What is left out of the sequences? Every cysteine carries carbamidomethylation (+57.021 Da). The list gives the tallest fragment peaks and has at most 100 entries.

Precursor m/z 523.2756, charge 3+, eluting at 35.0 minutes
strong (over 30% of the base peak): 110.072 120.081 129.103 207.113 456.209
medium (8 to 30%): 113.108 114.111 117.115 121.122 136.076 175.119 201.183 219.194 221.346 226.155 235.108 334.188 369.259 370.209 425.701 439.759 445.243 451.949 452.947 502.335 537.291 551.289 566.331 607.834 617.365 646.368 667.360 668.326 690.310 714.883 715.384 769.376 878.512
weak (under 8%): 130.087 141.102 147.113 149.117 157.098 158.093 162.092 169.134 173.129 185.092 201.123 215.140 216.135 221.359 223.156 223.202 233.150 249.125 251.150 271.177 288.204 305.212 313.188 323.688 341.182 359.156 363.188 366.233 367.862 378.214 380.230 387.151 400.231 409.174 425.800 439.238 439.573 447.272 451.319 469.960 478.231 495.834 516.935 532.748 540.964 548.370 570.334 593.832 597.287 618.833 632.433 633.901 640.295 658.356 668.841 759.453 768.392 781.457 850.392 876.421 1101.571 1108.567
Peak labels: {"y2 +LT": 233.15, "y3 +H": 370.21, "y5 +PV": 566.33, "y7 +SK": 781.46, "y8 +P": 878.51, "y8^2": 439.76, "y10 +DD": 1108.57, "y11^2 +K": 618.83, "y12^2 +P": 667.36, "y12^3": 445.24, "b2 +SF": 235.11, "b6": 690.31, "y2-18": 215.14, "y12-18^2": 658.36, "a2": 207.11, "int. PSK": 313.19, "int. PVH": 334.19, "int. PKD": 341.18, "int. KDD": 359.16, "int. PVHL": 447.27, "int. PKDD": 456.21, "int. PKDDPS": 640.30, "int. PSKPVH": 646.37, "imm. H": 110.07, "imm. F": 120.08}
Ranking:
  SFPKDDPSKPVHLT [0.99]
Mods: none | Precursor mass error: +0.5 ppm | Matched intensity: 41% | Bonds covered: 8 of 13 | Protein: Large ribosomal subunit protein uL3 (RPL3, P39023) | Species: Homo sapiens | Neutral mass: 1566.805 Da

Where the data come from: The sample is from Homo sapiens. Sample details: material: kidney tissue; method: LC-MS/MS, Q Exactive HF. Fragmentation type: HCD.